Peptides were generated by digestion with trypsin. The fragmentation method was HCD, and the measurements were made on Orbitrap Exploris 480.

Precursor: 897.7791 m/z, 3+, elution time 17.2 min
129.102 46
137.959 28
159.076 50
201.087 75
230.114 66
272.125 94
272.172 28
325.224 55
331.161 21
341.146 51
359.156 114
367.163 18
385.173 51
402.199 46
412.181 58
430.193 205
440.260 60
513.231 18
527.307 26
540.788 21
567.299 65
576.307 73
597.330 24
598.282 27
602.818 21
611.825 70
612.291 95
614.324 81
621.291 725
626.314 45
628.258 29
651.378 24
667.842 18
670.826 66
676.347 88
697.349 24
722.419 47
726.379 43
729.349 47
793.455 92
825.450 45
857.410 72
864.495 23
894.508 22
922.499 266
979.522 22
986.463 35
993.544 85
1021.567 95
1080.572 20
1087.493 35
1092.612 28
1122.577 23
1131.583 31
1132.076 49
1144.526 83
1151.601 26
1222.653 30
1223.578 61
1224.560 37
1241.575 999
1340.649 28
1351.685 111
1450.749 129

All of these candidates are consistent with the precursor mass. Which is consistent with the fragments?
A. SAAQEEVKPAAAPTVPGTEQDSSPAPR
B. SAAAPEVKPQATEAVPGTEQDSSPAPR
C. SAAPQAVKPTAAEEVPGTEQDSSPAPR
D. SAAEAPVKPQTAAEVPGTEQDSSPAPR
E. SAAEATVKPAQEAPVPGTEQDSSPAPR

Answer: D
For the b and y ions, the match counts are 17 for A, 21 for B, 19 for C, 27 for D and 20 for E.

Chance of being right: 99%
Peak labels: 159.076 [b2], 201.087 [int AE], 230.114 [b3], 272.125 [int AAE], 272.172 [y2], 325.224 [int PVK], 331.161 [a4], 341.146 [b4-H2O], 359.156 [b4], 385.173 [int PGTE], 402.199 [a5], 412.181 [b5-H2O], 430.193 [b5], 440.260 [y4], 513.231 [int PGTEQ], 540.788 [b11^2+], 567.299 [b12-H2O^2+], 576.307 [b12^2+], 598.282 [int PQTAAE], 602.818 [b13-H2O^2+], 611.825 [b13^2+], 612.291 [y12-H2O^2+], 614.324 [y6], 621.291 [y12^2+], 626.314 [b7], 628.258 [int PGTEQD], 651.378 [int PVKPQT], 670.826 [y13^2+], 676.347 [b14^2+], 729.349 [y7], 857.410 [y8], 979.522 [b10], 986.463 [y9], 1080.572 [b11], 1087.493 [y10], 1122.577 [y22-H2O^2+], 1144.526 [y11], 1151.601 [b12], 1222.653 [b13], 1224.560 [y12-NH3], 1241.575 [y12], 1340.649 [y13], 1351.685 [b14], 1450.749 [b15]